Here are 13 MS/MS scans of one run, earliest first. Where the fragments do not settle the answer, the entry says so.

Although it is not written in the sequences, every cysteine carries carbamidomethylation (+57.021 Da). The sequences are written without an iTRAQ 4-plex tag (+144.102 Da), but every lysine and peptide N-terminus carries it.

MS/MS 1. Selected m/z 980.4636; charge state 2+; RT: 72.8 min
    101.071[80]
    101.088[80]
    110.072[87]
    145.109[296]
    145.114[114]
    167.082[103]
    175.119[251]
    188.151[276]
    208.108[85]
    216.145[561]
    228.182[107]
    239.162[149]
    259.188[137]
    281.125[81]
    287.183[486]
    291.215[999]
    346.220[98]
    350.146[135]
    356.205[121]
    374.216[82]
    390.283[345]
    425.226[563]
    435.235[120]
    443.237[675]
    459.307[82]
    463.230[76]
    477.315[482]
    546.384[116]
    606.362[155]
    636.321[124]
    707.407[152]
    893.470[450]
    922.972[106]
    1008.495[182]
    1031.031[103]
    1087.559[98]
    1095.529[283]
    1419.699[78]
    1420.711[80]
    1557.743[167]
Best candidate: AASSPNLS[Phospho]N[Deamidated]GETESVK, fairly high
Theoretical neutral mass: 1958.9078 Da
Mass error: +2.5 ppm
Peak labels:
145.109: tag ion
188.151: a1
216.145: b1
259.188: a2
287.183: b2
291.215: y1
346.220: a3
356.205: b3-H2O
374.216: b3
390.283: y2
443.237: b4-H2O
459.307: y3-H2O
477.315: y3
606.362: y4
707.407: y5
893.470: y7
1008.495: y8

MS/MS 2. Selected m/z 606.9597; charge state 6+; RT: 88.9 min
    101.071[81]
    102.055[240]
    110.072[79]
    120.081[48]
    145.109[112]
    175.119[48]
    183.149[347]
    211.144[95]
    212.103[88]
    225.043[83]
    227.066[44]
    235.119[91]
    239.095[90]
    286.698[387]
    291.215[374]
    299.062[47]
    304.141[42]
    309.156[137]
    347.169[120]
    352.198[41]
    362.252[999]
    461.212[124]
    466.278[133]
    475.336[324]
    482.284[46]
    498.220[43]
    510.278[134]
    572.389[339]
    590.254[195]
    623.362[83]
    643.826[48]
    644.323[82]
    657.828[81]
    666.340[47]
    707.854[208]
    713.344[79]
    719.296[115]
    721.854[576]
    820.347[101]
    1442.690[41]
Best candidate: SDNEETLGRPAQPPNAGESPHS[Phospho]PGVEDAPIAK as its M+1 isotope, low; or SDNEETLGRPAQPPNAGES[Phospho]PHSPGVEDAPIAK as its M+1 isotope, very low
The doubt is over which residue is modified.
Peak labels, assuming the first:
101.071: Imm-Q
102.055: Imm-E
110.072: Imm-H
145.109: tag ion
183.149: int. PI-CO
211.144: int. PI
212.103: int. PN
235.119: int. PH
286.698: y4(2+)
291.215: y1
309.156: int. PPN
347.169: b2
362.252: y2
461.212: b3
475.336: y3
498.220: int. PGVED
572.389: y4
590.254: b4
657.828: b11(2+)
713.344: b12-NH3(2+)
719.296: b5
721.854: b12(2+)
820.347: b6
1442.690: b12

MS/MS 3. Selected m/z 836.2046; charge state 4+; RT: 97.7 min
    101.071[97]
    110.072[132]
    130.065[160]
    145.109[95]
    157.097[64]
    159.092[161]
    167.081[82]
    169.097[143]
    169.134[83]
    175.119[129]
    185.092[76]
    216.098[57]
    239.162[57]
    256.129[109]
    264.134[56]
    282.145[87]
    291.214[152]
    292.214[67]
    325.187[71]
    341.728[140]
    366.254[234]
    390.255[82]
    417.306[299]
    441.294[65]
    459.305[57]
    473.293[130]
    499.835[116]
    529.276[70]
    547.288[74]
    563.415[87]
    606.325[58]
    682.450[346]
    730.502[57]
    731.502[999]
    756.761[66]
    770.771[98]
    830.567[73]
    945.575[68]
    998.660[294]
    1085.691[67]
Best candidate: KPPAPPS[Phospho]PVQSQSPSTNWSPAVPAKK as its M+2 isotope, fairly high
Theoretical neutral mass: 3338.7875 Da
Peak labels:
101.071: Imm-Q
145.109: tag ion
157.097: int. SP-CO
159.092: Imm-W
167.081: int. SP-H2O
169.097: int. PA
185.092: int. SP
216.098: int. QS
256.129: int. SPA
291.214: y1
325.187: int. PVQ
341.728: b4(2+)
366.254: y4(2+)
390.255: b5(2+)
417.306: b1
441.294: int. PAK
473.293: b7-H3PO4(2+)
499.835: y7(2+)
563.415: y2
682.450: b4
731.502: y4
830.567: y5
945.575: b7-H3PO4
998.660: y7
1085.691: y8

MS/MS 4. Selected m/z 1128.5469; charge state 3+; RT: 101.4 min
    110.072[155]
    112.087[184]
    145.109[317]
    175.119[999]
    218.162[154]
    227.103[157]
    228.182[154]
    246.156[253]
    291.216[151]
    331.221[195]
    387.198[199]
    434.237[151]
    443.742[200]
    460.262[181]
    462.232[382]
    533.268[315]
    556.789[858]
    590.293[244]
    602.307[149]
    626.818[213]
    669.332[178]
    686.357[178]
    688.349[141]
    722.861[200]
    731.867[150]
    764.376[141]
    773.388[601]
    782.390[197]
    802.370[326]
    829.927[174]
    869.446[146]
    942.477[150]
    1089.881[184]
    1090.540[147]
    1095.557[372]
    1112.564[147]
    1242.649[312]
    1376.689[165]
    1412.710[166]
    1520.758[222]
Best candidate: TSEAGPDKETASTLVQEAS[Phospho]PELSPEERR as its M+1 isotope, medium; or TSEAGPDKETASTLVQ[Deamidated]EAS[Phospho]PELSPEERR, very low
A deamidated peptide is hard to tell from a heavier isotope of the unmodified one.
Peak labels, assuming the first:
112.087: Imm-R-NH3
145.109: tag ion
175.119: y1
218.162: a1
227.103: int. PE
246.156: b1
331.221: y2
387.198: y6(2+)
434.237: a3
443.742: y7(2+)
460.262: y3
462.232: b3
533.268: b4
556.789: y9(2+)
590.293: b5
602.307: b9(2+)
626.818: y11-H3PO4(2+)
669.332: b6-H2O
686.357: y5
688.349: b11(2+)
722.861: b12-H2O(2+)
731.867: b12(2+)
773.388: y6
782.390: b13(2+)
802.370: b7
829.927: b14-H2O(2+)
869.446: y7-NH3
1095.557: prec-H3PO4(3+)
1112.564: y9
1376.689: y24-H3PO4(2+)

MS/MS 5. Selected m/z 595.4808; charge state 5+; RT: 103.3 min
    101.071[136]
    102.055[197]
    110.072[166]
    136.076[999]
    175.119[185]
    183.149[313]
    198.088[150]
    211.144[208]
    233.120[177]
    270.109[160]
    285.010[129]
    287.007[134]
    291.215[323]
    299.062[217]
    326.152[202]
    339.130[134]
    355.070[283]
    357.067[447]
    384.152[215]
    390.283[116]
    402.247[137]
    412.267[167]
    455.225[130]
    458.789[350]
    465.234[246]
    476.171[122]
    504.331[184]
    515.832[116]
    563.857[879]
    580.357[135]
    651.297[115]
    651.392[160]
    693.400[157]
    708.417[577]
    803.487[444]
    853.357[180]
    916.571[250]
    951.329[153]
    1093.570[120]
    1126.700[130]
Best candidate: HGS[Phospho]GADSDYENTQSGDPLLGLEGKR as its M+2 isotope, medium; or HGS[Phospho]GADSDYEN[Deamidated]TQSGDPLLGLEGKR as its M+1 isotope, very low
A deamidated peptide is hard to tell from a heavier isotope of the unmodified one.
Peak labels, assuming the first:
101.071: Imm-Q
102.055: Imm-E
110.072: Imm-H
136.076: Imm-Y
175.119: y1
183.149: int. PL-CO
211.144: int. PL
233.120: b4-H3PO4(2+)
270.109: int. GDP
326.152: b6-H3PO4(2+)
402.247: y6(2+)
458.789: y7(2+)
465.234: b4-H3PO4
476.171: b8(2+)
563.857: y9(2+)
651.297: b6-H3PO4
693.400: y12(2+)
803.487: y6
853.357: b8-H3PO4
916.571: y7
951.329: b8
1126.700: y9

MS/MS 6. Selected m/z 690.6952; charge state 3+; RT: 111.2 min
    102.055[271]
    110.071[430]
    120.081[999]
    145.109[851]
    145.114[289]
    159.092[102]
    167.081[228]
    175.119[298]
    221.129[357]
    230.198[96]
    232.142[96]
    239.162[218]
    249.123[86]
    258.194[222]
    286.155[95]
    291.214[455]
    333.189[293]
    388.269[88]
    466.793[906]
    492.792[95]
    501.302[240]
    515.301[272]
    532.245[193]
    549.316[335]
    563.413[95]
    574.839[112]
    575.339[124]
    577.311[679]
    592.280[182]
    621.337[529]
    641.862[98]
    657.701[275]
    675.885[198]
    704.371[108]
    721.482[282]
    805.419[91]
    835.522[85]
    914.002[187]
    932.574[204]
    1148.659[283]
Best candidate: LTFDTTFS[Phospho]PNTGKK as its M+1 isotope, high
Theoretical neutral mass: 2068.0607 Da
Peak labels:
120.081: Imm-F
145.109: tag ion
221.129: int. TF-CO
230.198: a1
249.123: int. TF
258.194: b1
291.214: y1
466.793: y6(2+)
501.302: y7-H3PO4(2+)
563.413: y2
574.839: y8-H3PO4(2+)
575.339: y8-H3PO4(2+) M+1
621.337: b4
657.701: prec-H3PO4(3+)
675.885: y10-H3PO4(2+)
704.371: b5-H2O
721.482: y4
805.419: b6-H2O
835.522: y5
932.574: y6
1148.659: y8-H3PO4

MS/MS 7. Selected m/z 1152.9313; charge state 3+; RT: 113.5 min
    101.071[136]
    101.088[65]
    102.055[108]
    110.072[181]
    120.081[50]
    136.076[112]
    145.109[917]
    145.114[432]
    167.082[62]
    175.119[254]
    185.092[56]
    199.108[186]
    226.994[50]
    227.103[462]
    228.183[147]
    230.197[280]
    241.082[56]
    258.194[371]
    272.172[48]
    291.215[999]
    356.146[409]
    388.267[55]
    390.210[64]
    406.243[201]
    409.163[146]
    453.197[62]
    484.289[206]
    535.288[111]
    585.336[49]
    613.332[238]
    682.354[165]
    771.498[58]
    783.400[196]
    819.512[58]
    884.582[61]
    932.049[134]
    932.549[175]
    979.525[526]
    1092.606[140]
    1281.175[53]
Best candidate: LPEEPSS[Phospho]EDEQQPEKKLPVTFEDK as its M+1 isotope, low; or LPEEPS[Phospho]SEDEQQPEKKLPVTFEDK as its M+1 isotope, low
The doubt is over which residue is modified.
Peak labels, assuming the first:
101.071: Imm-Q
102.055: Imm-E
120.081: Imm-F
145.109: tag ion
167.082: int. PS-H2O
185.092: int. PS
199.108: int. PE-CO
227.103: int. PE
230.197: a1
258.194: b1
291.215: y1
356.146: int. PEE
406.243: y2
453.197: int. PEEP
484.289: b3
535.288: y3
585.336: a4
613.332: b4
682.354: y4
771.498: int. PEKK
783.400: y5
884.582: int. PEKKL
932.049: y12(2+)
932.549: y12(2+) M+1
979.525: y7
1092.606: y8
1281.175: y18-H3PO4(2+)

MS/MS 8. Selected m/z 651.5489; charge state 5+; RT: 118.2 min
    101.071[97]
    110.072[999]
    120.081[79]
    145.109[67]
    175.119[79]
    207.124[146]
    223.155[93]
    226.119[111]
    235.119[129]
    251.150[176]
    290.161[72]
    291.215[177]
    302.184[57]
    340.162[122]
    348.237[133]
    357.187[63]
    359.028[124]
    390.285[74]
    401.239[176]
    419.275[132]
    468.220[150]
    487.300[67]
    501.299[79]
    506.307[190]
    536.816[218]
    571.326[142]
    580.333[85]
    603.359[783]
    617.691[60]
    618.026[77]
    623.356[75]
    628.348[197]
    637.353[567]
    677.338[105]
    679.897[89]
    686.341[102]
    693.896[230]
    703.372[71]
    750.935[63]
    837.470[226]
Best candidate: S[Phospho]ISKDSLASNIIHLTPQNQPHPSAGK as its M+1 isotope, low; or SIS[Phospho]KDSLASNIIHLTPQNQPHPSAGK as its M+1 isotope, low; or SISKDS[Phospho]LASNIIHLTPQNQPHPSAGK as its M+1 isotope, very low
The doubt is over which residue is modified.
Peak labels, assuming the first:
101.071: Imm-Q
110.072: Imm-H
145.109: tag ion
207.124: int. PH-CO
223.155: int. IH-CO
226.119: int. PQ
235.119: int. PH
251.150: int. IH
291.215: y1
302.184: y5(2+)
340.162: int. PQN
348.237: y2
401.239: b5-H3PO4(2+)
419.275: y3
468.220: int. PQNQ
501.299: b7-H3PO4(2+)
506.307: y4
536.816: b8-H3PO4(2+)
580.333: b9-H3PO4(2+)
603.359: y5
637.353: b10-H3PO4(2+)
677.338: b10-H2O(2+)
686.341: b10(2+)
693.896: b11-H3PO4(2+)
703.372: y12(2+)
837.470: y7

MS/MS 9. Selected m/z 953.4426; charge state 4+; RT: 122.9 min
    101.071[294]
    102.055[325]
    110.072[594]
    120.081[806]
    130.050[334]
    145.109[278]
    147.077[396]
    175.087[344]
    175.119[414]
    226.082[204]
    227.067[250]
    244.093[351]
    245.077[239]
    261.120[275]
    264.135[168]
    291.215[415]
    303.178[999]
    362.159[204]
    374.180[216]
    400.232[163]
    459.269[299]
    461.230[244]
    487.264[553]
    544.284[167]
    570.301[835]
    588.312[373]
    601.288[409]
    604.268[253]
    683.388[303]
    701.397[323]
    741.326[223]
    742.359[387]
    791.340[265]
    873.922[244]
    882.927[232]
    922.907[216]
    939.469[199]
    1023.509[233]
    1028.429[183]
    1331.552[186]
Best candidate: GCVAS[Phospho]PVEGGRSEAPPSLVSFAVSSEGTEHGEDQR as its M+1 isotope, fairly high
Theoretical neutral mass: 3808.7122 Da
Peak labels:
101.071: Imm-Q
102.055: Imm-E
110.072: Imm-H
120.081: Imm-F
145.109: tag ion
175.119: y1
227.067: int. ED-H2O
244.093: int. DQ
245.077: int. ED
303.178: y2
362.159: b2
461.230: b3
601.288: b5-H3PO4
604.268: y5
741.326: y6
742.359: b14-H3PO4(2+)
791.340: b14(2+)
882.927: b17-H3PO4(2+)
922.907: b17-H2O(2+)
939.469: b18-H3PO4(2+)
1028.429: y9
1331.552: y12

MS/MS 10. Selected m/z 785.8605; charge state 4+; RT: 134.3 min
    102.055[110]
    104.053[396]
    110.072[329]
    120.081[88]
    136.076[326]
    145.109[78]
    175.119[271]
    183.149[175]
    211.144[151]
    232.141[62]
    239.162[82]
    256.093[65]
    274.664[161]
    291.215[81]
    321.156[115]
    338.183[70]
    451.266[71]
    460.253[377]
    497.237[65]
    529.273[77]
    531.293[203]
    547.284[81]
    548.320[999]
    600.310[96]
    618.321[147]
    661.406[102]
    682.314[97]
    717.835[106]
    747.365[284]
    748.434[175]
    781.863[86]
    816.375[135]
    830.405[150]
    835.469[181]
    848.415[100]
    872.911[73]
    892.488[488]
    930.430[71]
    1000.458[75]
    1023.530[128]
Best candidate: SLDSAETYSQHAQS[Phospho]LDGTMGSSIPLYR as its M+2 isotope, fairly high
Theoretical neutral mass: 3137.4135 Da
Peak labels:
102.055: Imm-E
104.053: Imm-M
110.072: Imm-H
136.076: Imm-Y
145.109: tag ion
175.119: y1
183.149: int. IP-CO
211.144: int. IP
232.141: b1
274.664: y4(2+)
321.156: y2-NH3
338.183: y2
451.266: y3
460.253: b3
529.273: b4-H2O
531.293: y4-NH3
547.284: b4
548.320: y4
600.310: b5-H2O
618.321: b5
661.406: y5
682.314: b11(2+)
717.835: b12(2+)
747.365: b6
748.434: y6
781.863: b13(2+)
816.375: b14-H3PO4(2+)
830.405: b7-H2O
835.469: y7
848.415: b7
872.911: b15-H3PO4(2+)
892.488: y8
930.430: b16-H3PO4(2+)
1023.530: y9

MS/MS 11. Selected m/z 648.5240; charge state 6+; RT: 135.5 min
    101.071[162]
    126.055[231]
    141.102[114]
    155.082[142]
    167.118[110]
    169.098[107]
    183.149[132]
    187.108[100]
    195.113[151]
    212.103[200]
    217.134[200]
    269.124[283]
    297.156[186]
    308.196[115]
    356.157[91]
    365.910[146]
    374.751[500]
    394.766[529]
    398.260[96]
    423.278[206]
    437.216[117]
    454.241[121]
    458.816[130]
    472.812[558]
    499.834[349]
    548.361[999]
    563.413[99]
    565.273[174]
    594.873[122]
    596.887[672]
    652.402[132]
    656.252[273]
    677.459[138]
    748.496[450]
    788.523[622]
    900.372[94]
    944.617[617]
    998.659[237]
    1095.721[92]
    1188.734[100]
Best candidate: KLFAPVPFPSGSTEDVS[Phospho]PGGGPAQPPPLPQKK as its M+2 isotope, low; or KLFAPVPFPS[Phospho]GSTEDVSPGGGPAQPPPLPQKK as its M+2 isotope, very low; or KLFAPVPFPSGS[Phospho]TEDVSPGGGPAQPPPLPQKK as its M+2 isotope, very low; or KLFAPVPFPSGST[Phospho]EDVSPGGGPAQPPPLPQKK as its M+2 isotope, very low
The doubt is over which residue is modified.
Peak labels, assuming the first:
101.071: Imm-Q
141.102: int. AP-CO
155.082: int. PG
167.118: int. PP-CO
169.098: int. AP
195.113: int. PP
212.103: int. PGG
269.124: int. PGGG
297.156: int. PAQ
308.196: int. PPL
365.910: y7(3+)
374.751: b4(2+)
394.766: y4(2+)
398.260: y8(3+)
423.278: b5(2+)
437.216: int. PGGGPA
472.812: b6(2+)
499.834: y6(2+)
548.361: y7(2+)
563.413: y2
594.873: b8(2+)
596.887: y8(2+)
652.402: y9-NH3(2+)
677.459: b3
748.496: b4
788.523: y4
944.617: b6
998.659: y6
1095.721: y7
1188.734: b8

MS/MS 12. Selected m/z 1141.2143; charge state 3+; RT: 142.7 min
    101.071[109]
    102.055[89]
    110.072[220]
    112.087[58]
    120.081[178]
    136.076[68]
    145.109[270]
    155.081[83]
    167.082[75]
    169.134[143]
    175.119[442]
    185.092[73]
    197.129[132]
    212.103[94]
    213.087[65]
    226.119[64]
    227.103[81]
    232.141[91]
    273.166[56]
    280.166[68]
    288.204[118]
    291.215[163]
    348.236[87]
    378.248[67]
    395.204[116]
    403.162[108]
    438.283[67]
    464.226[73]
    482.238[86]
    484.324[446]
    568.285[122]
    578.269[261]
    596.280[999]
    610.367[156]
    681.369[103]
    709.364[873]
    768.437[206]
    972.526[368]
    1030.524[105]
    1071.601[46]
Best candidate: SYSNIPVTSLQGM[Oxidation]NEGPNNSVGFSAGS[Phospho]PVLR as its M+2 isotope, fairly high
Theoretical neutral mass: 3418.5986 Da
Peak labels:
101.071: Imm-Q
102.055: Imm-E
112.087: Imm-R-NH3
120.081: Imm-F
136.076: Imm-Y
145.109: tag ion
155.081: int. GP
169.134: int. PV-CO
175.119: y1
197.129: int. PV
212.103: int. PN
232.141: b1
288.204: y2
395.204: b2
464.226: b3-H2O
482.238: b3
484.324: y4
568.285: a4
578.269: b4-H2O
596.280: b4
610.367: y6-H3PO4
681.369: a5
709.364: b5
768.437: y8-H3PO4
972.526: y10-H3PO4
1071.601: y11-H3PO4

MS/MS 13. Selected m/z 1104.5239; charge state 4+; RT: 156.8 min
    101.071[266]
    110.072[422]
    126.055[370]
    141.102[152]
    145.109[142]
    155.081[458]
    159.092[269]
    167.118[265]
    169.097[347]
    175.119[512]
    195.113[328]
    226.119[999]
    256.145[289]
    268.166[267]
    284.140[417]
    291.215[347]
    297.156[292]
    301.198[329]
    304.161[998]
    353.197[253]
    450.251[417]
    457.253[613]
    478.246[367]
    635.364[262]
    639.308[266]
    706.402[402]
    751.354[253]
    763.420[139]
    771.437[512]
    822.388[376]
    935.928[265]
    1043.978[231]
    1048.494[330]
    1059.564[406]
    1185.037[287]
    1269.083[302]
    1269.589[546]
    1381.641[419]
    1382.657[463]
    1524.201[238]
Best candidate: GVSS[Phospho]PVAGPAQPPPWPQPAPWSQPAFYDSSEQIASRDER as its M+1 isotope, medium; or GVS[Phospho]SPVAGPAQPPPWPQPAPWSQPAFYDSSEQIASRDER as its M+1 isotope, very low
The doubt is over which residue is modified.
Peak labels, assuming the first:
101.071: Imm-Q
145.109: tag ion
159.092: Imm-W
175.119: y1
226.119: int. AGP
268.166: int. PVA
297.156: int. PAQ
301.198: b2
304.161: y2
457.253: b4-H3PO4
478.246: int. PPPW
639.308: y11(2+)
751.354: b6
822.388: b7
935.928: y16(2+)
1185.037: y20(2+)
1269.083: y22(2+)
1269.589: y22(2+) M+1
1381.641: y24(2+)

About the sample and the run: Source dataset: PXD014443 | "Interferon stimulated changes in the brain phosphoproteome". The sample comes from Mus musculus. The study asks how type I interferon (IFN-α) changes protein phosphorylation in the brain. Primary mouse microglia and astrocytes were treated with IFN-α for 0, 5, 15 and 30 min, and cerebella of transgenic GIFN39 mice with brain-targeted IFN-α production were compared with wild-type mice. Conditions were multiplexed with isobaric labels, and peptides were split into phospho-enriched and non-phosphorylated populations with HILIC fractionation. Conditions of this sample: material: primary astrocytes; extract: singly phosphorylated peptides; fraction: 2. Proteins were subjected to digestion with trypsin. Run on Q Exactive.